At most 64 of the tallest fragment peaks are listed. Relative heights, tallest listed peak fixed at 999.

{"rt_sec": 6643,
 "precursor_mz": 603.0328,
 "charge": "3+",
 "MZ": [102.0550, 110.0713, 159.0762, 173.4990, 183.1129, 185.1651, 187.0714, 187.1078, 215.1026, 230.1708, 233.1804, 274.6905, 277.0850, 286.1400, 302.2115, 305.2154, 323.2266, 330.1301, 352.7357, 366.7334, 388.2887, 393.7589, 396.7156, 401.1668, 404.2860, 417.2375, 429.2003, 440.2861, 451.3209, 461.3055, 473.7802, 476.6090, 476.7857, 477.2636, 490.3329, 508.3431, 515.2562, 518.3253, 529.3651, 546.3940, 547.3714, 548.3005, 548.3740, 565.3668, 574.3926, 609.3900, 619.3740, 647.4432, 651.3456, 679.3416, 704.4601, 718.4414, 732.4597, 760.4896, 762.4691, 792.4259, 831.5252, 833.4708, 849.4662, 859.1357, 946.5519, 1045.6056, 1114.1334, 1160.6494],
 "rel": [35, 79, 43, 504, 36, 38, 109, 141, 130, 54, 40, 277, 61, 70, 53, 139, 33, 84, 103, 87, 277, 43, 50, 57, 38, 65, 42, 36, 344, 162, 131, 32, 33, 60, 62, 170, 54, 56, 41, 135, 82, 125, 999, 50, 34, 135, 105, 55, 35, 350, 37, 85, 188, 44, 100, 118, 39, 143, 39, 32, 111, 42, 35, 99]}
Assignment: IK(tmtpro)GEVDVDVPK(tmtpro)
Probability: 99%
Formula: C69[13C]14H141N15[15N]4O24
Theoretical neutral mass: 1806.0748 Da
Backbone bonds with an ion: 9 of 10
From protein: AHNAK nucleoprotein (Ahnak, E9Q616)
Precursor neutral mass: 1806.077 Da
Explained peaks:
* 451.3209 = y1
* 548.3740 = y2
* 274.6905 = y2^2
* 647.4432 = y3
* 762.4691 = y4
* 546.3940 = b2
* 302.2115 = b3^2
* 732.4597 = b4
* 366.7334 = b4^2
* 831.5252 = b5
* 946.5519 = b6
* 473.7802 = b6^2
* 1160.6494 = b8
* 529.3651 = b2-NH3
* 704.4601 = a4
* 286.1400 = internal GEV
* 330.1301 = internal DVD
* 401.1668 = internal GEVD
* 429.2003 = internal VDVD
* 619.3740 = internal K(tmtpro)GE
* 718.4414 = internal K(tmtpro)GEV
* 102.0550 = immonium E
* 305.2154 = whole tag

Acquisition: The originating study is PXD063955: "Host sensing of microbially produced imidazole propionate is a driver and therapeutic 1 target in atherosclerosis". The sample originates from Mus musculus. The proteins were cleaved with trypsin. The instrument was Orbitrap Fusion, and the fragmentation method was HCD.